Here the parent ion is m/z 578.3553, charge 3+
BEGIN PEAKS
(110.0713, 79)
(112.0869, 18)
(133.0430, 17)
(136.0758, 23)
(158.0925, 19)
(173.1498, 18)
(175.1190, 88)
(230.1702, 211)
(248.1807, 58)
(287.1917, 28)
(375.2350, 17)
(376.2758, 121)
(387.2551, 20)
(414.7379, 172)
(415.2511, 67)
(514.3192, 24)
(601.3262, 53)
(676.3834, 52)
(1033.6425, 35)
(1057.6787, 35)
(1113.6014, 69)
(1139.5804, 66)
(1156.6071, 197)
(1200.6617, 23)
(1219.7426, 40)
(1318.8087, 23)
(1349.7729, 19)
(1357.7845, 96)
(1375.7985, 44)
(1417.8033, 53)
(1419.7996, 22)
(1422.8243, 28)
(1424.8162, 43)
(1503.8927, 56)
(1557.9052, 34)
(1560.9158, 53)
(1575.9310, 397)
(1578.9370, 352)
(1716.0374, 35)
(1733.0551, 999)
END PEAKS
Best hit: (tmt)-GQVSVK(tmt)GQDK(tmt)
Confidence: 90%
Also possible: -
Elemental formula: C67[13C]12H136N17[15N]3O22
Matched intensity: 46%
Source protein: Elafin (PI3, P19957)
Organism: Homo sapiens
Observed mass: 1732.044 Da
Residues the ladder does not order: S4-V5, G7-D9
Fragment matches: {"376.2758": "y_1+", "676.3834": "y_4+", "1033.6425": "y_5+", "1219.7426": "y_7+", "1318.8087": "y_8+", "287.1917": "b_1+", "415.2511": "b_2+", "514.3192": "b_3+", "1057.6787": "b_6+", "1357.7845": "b_9+", "387.2551": "a_2+", "1733.0551": "precursor+", "230.1702": "cleaved tag"}

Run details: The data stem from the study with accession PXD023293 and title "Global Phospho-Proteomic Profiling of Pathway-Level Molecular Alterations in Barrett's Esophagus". The analysed material came from Homo sapiens. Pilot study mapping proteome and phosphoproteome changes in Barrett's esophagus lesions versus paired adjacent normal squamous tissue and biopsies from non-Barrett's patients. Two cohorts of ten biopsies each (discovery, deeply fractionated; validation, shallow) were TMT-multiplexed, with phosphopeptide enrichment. Proteolysis: trypsin. Note that the instrument was Q Exactive HF-X. Multiply charged fragments may be listed at their singly charged m/z, since the data were charge-deconvoluted.